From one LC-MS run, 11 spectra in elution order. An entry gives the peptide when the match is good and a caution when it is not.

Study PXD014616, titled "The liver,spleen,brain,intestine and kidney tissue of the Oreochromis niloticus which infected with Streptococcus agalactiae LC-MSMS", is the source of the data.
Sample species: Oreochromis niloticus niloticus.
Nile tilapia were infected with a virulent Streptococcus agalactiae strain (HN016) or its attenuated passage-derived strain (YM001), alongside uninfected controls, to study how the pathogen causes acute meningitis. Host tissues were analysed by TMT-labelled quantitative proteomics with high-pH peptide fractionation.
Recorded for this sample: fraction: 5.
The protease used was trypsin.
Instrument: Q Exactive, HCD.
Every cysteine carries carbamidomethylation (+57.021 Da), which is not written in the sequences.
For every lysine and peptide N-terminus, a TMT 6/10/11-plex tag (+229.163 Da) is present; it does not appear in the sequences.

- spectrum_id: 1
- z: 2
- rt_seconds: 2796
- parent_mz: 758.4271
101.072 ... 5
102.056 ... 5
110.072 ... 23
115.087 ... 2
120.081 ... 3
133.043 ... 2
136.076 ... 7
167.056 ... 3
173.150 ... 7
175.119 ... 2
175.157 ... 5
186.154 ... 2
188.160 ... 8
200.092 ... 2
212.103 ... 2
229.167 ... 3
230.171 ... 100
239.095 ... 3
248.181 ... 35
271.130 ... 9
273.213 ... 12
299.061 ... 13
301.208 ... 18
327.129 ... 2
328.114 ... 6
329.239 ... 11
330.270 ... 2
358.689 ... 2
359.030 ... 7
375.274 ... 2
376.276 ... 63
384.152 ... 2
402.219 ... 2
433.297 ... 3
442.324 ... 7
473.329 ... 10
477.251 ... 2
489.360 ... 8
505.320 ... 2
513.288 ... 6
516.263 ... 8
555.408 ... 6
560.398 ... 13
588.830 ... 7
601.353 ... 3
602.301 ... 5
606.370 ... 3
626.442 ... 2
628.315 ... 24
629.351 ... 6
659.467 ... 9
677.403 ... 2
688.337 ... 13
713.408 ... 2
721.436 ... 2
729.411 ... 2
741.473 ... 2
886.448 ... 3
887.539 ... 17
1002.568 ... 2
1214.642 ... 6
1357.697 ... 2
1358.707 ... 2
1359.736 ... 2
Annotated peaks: 376.276: y1+ +K | 505.320: y2+ +E | 606.370: y3+ +T | 677.403: y4+ +A | 887.539: y6+ +PL | 1002.568: y7+ +D | 1214.642: y9+ +PD | 301.208: b1+ +A | 513.288: b3+ +PD | 628.315: b4+ +D | 273.213: a1+ | 328.114: PDD internal | 102.056: Imm-E | 230.171: intact tag
Peptide matches:
#1 APDDPLATEK with an M+1 precursor (confidence 99%)
Chemical formula: C61[13C]8H113N13[15N]2O22
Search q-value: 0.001

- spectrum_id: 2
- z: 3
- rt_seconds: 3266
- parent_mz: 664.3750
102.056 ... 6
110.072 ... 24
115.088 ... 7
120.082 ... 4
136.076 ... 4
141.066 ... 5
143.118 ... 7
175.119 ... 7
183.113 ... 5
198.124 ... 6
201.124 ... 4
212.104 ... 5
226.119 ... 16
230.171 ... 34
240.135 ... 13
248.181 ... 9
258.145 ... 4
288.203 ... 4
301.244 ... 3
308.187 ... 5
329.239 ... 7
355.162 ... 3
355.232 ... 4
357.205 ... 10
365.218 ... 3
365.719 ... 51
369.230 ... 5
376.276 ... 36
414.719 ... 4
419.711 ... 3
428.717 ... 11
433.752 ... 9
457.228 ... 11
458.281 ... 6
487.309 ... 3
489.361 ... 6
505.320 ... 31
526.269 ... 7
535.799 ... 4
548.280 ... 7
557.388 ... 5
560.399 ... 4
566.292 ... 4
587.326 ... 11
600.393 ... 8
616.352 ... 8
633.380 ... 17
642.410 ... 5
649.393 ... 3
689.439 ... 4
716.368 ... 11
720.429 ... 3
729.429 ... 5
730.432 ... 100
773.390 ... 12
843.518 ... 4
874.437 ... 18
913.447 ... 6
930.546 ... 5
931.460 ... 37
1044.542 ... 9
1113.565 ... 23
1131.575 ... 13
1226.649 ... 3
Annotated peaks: 376.276: y1+ +K | 489.361: y2+ +L | 649.393: y3+ +C | 720.429: y4+ +A | 329.239: b1+ +V | 600.393: b4+ +TLG | 369.230: b5++ +H | 433.752: b6++ +E | 535.799: b8++ +FG | 301.244: a1+ | 102.056: Imm-E | 110.072: Imm-H | 120.082: Imm-F | 230.171: intact tag
Peptide matches:
#1 VTLGHEFGAGAACLK with an M+2 precursor (confidence 95%)
Chemical formula: C83[13C]8H147N21[15N]2O24S
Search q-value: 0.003

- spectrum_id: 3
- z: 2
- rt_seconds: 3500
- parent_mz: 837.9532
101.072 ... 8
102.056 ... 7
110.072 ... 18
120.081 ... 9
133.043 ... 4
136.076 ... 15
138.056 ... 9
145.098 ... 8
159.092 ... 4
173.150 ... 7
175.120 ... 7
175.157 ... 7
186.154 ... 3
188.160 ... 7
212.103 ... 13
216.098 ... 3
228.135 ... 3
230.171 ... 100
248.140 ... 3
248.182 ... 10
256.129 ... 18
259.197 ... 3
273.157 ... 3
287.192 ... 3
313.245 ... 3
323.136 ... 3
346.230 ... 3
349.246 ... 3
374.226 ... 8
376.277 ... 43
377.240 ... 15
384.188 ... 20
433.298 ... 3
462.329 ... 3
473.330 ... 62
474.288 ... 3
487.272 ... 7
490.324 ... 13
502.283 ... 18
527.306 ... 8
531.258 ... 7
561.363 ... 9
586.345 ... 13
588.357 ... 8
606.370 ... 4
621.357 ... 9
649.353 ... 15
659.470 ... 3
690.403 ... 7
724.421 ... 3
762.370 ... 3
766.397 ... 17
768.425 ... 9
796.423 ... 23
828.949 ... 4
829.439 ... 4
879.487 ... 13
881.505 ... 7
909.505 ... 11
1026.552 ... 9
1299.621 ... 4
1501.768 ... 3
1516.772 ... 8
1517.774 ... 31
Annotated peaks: 376.277: y1+ +K | 606.370: y3+ +TE | 766.397: y4+ +C | 879.487: y5+ +I | 1026.552: y6+ +F | 287.192: b1+ +G | 374.226: b2+ +S | 502.283: b3+ +Q | 649.353: b4+ +F | 796.423: b5+ +F | 909.505: b6+ +I | 1299.621: b9+ +CTE | 588.357: y3-H2O+ | 259.197: a1+ | 346.230: a2+ | 474.288: a3+ | 621.357: a4+ | 768.425: a5+ | 881.505: a6+ | 828.949: prec-H2O++ | 829.439: prec-NH3++ | 101.072: Imm-Q | 102.056: Imm-E | 120.081: Imm-F | 133.043: Imm-C(cam) | 230.171: intact tag
Peptide matches:
#1 GSQFFICTEK (confidence 99%)
Chemical formula: C70[13C]8H121N15[15N]2O21S
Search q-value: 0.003

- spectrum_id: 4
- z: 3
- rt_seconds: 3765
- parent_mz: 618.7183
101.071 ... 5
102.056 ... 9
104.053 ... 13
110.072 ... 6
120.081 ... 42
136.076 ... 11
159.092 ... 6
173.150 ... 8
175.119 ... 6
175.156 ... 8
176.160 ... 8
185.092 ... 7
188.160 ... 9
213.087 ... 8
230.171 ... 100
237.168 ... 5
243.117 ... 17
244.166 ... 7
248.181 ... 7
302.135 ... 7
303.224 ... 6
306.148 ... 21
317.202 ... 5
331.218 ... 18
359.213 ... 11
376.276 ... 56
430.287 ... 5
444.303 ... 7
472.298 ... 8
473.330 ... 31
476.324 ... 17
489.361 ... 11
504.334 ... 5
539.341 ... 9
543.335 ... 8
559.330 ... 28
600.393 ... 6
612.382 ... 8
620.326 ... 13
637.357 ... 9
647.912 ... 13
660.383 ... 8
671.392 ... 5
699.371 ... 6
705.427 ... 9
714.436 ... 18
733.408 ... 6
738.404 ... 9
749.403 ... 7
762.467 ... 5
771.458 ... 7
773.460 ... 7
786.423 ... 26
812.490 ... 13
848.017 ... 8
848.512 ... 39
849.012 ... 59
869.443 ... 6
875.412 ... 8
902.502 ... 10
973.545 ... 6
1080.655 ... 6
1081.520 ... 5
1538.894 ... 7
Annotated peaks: 376.276: y1+ +K | 476.324: y4++ +AFK | 647.912: y7++ +TLE | 705.427: y8++ +D | 331.218: b1+ +T | 444.303: b2+ +L | 559.330: b3+ +D | 660.383: b4+ +T | 773.460: b5+ +L | 902.502: b6+ +E | 973.545: b7+ +A | 303.224: a1+ | 612.382: prec-H2O+++ | 102.056: Imm-E | 120.081: Imm-F | 230.171: intact tag
Peptide matches:
#1 TLDTLEAFKK with an M+1 precursor (confidence 99%)
Chemical formula: C77[13C]12H148N15[15N]3O23
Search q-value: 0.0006

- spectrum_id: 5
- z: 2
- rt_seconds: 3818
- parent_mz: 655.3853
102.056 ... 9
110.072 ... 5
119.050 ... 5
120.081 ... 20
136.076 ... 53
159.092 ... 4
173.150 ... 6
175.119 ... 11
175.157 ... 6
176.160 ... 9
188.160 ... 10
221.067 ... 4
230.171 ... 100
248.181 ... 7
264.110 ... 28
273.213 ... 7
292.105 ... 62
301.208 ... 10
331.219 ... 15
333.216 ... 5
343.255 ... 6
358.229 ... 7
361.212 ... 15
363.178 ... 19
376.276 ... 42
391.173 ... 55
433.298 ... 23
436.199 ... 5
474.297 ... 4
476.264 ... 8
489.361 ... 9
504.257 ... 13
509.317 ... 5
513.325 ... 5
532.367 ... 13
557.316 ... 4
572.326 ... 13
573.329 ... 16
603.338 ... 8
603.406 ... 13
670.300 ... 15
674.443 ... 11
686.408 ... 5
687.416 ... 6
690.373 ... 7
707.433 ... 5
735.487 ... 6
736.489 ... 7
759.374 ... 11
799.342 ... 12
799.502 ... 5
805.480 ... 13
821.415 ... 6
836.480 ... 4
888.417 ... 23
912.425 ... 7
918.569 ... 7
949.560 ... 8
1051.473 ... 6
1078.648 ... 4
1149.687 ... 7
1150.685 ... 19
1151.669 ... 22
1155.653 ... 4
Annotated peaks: 376.276: y1+ +K | 489.361: y2+ +I | 707.433: y4+ +SM | 836.480: y5+ +E | 949.560: y6+ +L | 361.212: b1+ +M | 474.297: b2+ +L | 603.338: b3+ +E | 690.373: b4+ +S | 821.415: b5+ +M | 333.216: a1+ | 102.056: Imm-E | 230.171: intact tag
Peptide matches:
#1 MLESMIK (confidence 85%)
Chemical formula: C52[13C]8H106N10[15N]2O15S2
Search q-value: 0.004

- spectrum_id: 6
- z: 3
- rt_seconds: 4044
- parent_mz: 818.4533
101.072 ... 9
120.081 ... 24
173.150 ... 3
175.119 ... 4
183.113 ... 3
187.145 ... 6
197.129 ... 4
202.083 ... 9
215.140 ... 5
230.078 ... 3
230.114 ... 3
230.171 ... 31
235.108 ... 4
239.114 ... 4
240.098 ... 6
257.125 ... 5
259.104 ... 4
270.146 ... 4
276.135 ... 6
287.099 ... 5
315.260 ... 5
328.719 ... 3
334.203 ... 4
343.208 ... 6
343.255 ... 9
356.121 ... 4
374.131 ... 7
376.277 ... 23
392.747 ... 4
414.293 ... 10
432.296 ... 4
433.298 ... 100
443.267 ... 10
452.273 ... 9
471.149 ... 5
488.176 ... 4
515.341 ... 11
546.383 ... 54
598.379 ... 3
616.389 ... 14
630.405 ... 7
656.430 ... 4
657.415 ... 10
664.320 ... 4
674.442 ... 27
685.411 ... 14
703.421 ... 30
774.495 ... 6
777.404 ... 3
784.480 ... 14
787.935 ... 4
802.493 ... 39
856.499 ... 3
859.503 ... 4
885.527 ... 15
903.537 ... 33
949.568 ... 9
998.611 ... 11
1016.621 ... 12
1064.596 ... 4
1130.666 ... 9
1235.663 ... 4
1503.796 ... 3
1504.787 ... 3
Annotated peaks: 376.277: y1+ +K | 433.298: y2+ +G | 546.383: y3+ +L | 674.442: y4+ +Q | 949.568: y6+ +FQ | 1064.596: y7+ +D | 1235.663: y9+ +GN | 343.255: b1+ +L | 414.293: b2+ +A | 515.341: b3+ +T | 616.389: b4+ +T | 703.421: b5+ +S | 802.493: b6+ +V | 903.537: b7+ +T | 1016.621: b8+ +L | 1130.666: b9+ +N | 1503.796: b13+ | 656.430: y4-H2O+ | 657.415: y4-NH3+ | 598.379: b4-H2O+ | 685.411: b5-H2O+ | 784.480: b6-H2O+ | 885.527: b7-H2O+ | 998.611: b8-H2O+ | 315.260: a1+ | 774.495: a6+ | 187.145: TL-CO internal | 197.129: TL-H2O internal | 202.083: NS internal | 215.140: TL internal | 230.078: ND internal | 257.125: QQ internal | 259.104: NSG internal | 276.135: FQ internal | 287.099: GND internal | 374.131: SGND internal | 101.072: Imm-Q | 120.081: Imm-F | 230.171: intact tag | 1504.787: b13+ iso1
Peptide matches:
#1 LATTSVTLNSGNDFQQLGK with an M+1 precursor (confidence 85%)
#2 LATTSVTLNSGNDQFQLGK with an M+1 precursor (confidence 10%)
The peaks leave doubt about the order of one residue pair.
Chemical formula: C101[13C]8H180N26[15N]2O35
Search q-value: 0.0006

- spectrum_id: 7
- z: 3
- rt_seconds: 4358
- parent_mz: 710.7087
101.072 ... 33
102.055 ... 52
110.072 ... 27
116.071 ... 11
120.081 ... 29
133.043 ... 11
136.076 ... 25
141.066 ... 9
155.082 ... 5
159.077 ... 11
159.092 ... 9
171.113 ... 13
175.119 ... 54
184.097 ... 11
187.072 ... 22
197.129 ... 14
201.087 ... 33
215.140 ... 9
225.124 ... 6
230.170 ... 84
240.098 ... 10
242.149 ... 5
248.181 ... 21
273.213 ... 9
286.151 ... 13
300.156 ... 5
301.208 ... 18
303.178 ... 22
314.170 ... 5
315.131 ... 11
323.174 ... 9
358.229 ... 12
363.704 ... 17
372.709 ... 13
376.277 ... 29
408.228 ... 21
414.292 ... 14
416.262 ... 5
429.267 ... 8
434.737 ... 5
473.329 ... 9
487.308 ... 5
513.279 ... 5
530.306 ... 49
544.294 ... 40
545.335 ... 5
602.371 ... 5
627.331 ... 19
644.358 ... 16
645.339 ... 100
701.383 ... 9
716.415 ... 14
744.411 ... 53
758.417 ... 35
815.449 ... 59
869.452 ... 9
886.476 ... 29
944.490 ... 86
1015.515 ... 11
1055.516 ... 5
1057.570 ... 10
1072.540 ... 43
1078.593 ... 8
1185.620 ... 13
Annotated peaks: 175.119: y1+ +R | 303.178: y2+ +Q | 416.262: y3+ +L | 530.306: y4+ +N | 758.417: y6+ +ID | 886.476: y7+ +Q | 1015.515: y8+ +E | 1072.540: y9+ +G | 1185.620: y10+ +L | 358.229: b1+ +Q | 429.267: b2+ +A | 544.294: b3+ +D | 645.339: b4+ +T | 744.411: b5+ +V | 815.449: b6+ +A | 944.490: b7+ +E | 1057.570: b8+ +L | 286.151: y2-NH3+ | 513.279: y4-NH3+ | 869.452: y7-NH3+ | 434.737: y7-H2O++ | 1055.516: y9-NH3+ | 627.331: b4-H2O+ | 716.415: a5+ | 159.077: AD-CO internal | 171.113: VA internal | 187.072: AD internal | 201.087: AE internal | 242.149: QI internal | 300.156: VAE internal | 314.170: AEL internal | 315.131: GEQ internal | 101.072: Imm-Q | 102.055: Imm-E | 230.170: intact tag
Peptide matches:
#1 QADTVAELGEQIDNLQR with an M+1 precursor (confidence 95%)
Chemical formula: C86[13C]4H150N25[15N]O33
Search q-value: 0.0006

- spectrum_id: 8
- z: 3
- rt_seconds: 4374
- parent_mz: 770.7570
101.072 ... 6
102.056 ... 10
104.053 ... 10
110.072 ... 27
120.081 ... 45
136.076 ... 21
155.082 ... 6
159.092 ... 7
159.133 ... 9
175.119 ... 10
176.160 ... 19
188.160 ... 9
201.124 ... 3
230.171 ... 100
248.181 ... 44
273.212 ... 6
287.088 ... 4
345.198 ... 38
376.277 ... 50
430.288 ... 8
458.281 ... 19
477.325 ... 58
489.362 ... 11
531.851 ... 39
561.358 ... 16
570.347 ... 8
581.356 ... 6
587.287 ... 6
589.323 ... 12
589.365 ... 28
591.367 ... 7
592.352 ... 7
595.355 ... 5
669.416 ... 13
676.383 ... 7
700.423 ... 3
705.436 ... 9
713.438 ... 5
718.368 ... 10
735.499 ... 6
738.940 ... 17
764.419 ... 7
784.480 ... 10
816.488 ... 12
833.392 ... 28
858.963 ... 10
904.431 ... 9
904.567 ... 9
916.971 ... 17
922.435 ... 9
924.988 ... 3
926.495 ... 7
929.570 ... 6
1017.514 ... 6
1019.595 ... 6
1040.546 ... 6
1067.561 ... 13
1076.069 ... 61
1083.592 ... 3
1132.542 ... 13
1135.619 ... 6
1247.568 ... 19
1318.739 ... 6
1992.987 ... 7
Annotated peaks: 376.277: y1+ +K | 477.325: y2+ +T | 592.352: y3+ +D | 705.436: y4+ +L | 531.851: y5++ +K | 589.365: y6++ +D | 738.940: y9++ +AID | 926.495: y12++ +MED | 345.198: b1+ +D | 458.281: b2+ +I | 589.323: b3+ +M | 718.368: b4+ +E | 833.392: b5+ +D | 904.431: b6+ +A | 1017.514: b7+ +I | 1132.542: b8+ +D | 1247.568: b9+ +D | 916.971: b12++ +KLD | 430.288: a2+ | 764.419: prec-H2O+++ | 102.056: Imm-E | 104.053: Imm-M | 230.171: intact tag
Peptide matches:
#1 DIMEDAIDDKLDTK with an M+1 precursor (confidence 99%)
Chemical formula: C91[13C]12H172N19[15N]3O34S
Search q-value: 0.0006

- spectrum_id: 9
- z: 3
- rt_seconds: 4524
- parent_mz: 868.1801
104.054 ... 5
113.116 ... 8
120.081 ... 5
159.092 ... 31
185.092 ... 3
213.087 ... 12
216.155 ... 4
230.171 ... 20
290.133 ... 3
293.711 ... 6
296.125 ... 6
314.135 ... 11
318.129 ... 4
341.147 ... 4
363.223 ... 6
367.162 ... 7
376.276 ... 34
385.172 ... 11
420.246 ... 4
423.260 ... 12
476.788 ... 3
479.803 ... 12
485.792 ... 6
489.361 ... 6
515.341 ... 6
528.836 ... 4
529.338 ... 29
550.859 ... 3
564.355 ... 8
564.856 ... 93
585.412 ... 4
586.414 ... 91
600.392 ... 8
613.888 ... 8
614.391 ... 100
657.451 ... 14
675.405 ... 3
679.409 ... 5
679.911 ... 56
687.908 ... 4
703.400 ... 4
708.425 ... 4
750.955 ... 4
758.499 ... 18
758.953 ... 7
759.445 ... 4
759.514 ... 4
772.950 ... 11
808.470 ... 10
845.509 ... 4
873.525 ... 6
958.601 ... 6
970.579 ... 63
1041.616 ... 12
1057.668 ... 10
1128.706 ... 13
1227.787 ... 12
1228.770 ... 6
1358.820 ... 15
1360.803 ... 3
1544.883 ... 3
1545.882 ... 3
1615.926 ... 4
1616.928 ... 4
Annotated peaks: 376.276: y1+ +K | 489.361: y2+ +I | 586.414: y3+ +P | 293.711: y3++ | 657.451: y4+ +A | 758.499: y5+ +T | 873.525: y6+ +D | 970.579: y7+ +P | 485.792: y7++ | 1041.616: y8+ +A | 845.509: b3+ +KEE | 423.260: b3++ | 958.601: b4+ +L | 479.803: b4++ | 1057.668: b5+ +V | 529.338: b5++ | 1128.706: b6+ +A | 564.856: b6++ | 614.391: b7++ +V | 1358.820: b8+ +M | 679.911: b8++ | 476.788: y7-H2O++ | 185.092: PD-CO internal | 213.087: PD internal | 296.125: PDT-H2O internal | 314.135: PDT internal | 385.172: APDT internal | 104.054: Imm-M | 159.092: Imm-W | 230.171: intact tag
Peptide matches:
#1 KEELVAVMW[Oxidation]APDTAPIK with an M+1 precursor (confidence 75%)
#2 KEELVAVM[Oxidation]WAPDTAPIK with an M+1 precursor (confidence 10%)
Same sequence; the site is what is uncertain.

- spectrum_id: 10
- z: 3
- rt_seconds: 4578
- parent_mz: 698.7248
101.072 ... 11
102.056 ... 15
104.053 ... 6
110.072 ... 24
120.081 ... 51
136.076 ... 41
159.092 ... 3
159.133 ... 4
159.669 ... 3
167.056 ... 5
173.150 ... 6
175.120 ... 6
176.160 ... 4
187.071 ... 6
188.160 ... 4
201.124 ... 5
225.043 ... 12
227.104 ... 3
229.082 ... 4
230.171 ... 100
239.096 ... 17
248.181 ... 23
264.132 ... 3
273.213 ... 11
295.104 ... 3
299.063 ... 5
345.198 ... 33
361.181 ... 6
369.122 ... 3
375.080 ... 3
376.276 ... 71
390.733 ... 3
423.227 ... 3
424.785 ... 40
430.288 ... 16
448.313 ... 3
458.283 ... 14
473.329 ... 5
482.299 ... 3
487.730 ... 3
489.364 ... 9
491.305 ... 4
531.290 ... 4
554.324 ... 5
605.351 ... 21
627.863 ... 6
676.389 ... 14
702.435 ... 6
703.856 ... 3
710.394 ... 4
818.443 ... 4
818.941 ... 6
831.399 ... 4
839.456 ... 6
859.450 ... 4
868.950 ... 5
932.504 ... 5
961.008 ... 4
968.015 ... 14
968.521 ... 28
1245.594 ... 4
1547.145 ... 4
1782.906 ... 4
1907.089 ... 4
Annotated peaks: 376.276: y1+ +K | 491.305: y2+ +D | 424.785: y3++ +K | 482.299: y4++ +D | 554.324: y6++ +SG | 627.863: y7++ +F | 818.443: y10++ +FAY | 345.198: b1+ +D | 458.283: b2+ +I | 605.351: b3+ +F | 676.389: b4+ +A | 839.456: b5+ +Y | 1245.594: b9+ | 859.450: b11++ +KD | 430.288: a2+ | 120.081: Imm-F | 136.076: Imm-Y | 230.171: intact tag | 818.941: y10++ iso1
Peptide matches:
#1 DIFAYFSGDKDK with an M+1 precursor (confidence 99%)
Chemical formula: C89[13C]12H152N17[15N]3O27
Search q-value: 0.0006

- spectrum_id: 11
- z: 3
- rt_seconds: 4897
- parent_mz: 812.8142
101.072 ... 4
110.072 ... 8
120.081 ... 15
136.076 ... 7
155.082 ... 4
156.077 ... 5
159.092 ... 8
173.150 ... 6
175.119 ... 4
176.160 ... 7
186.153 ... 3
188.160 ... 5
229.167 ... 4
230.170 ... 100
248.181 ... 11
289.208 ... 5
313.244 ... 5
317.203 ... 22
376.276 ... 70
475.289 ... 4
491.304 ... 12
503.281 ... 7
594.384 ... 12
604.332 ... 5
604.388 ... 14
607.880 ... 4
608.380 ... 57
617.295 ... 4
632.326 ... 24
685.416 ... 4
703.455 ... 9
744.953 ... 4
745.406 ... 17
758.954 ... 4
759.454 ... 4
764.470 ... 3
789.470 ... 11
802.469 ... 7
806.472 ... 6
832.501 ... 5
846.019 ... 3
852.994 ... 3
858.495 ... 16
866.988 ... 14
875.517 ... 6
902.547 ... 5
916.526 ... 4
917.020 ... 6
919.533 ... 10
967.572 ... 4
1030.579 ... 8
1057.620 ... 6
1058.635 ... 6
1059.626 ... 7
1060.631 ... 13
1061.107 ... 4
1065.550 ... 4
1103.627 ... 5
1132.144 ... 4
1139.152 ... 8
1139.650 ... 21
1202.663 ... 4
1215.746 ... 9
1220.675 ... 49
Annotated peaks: 376.276: y1+ +K | 491.304: y2+ +D | 604.388: y3+ +L | 703.455: y4+ +V | 832.501: y5+ +E | 919.533: y6+ +S | 1220.675: y9+ +PGF | 789.470: y10++ +K | 846.019: y11++ +L | 902.547: y12++ +L | 317.203: b1+ +S | 503.281: b2+ +W | 632.326: b3+ +E | 745.406: b4+ +L | 858.495: b5+ +L | 1215.746: b6+ +K | 608.380: b6++ | 685.416: b8++ +PG | 758.954: b9++ +F | 802.469: b10++ +S | 866.988: b11++ +E | 916.526: b12++ +V | 1030.579: b14++ +LD | 1202.663: y9-H2O+ | 289.208: a1+ | 475.289: a2+ | 604.332: a3+ | 806.472: prec-H2O+++ | 155.082: PG internal | 617.295: PGFSEV internal | 120.081: Imm-F | 159.092: Imm-W | 230.170: intact tag | 759.454: b9++ iso1 | 917.020: b12++ iso1
Peptide matches:
#1 SWELLKPGFSEVLDK with an M+1 precursor (confidence 99%)
Chemical formula: C106[13C]12H186N21[15N]3O30
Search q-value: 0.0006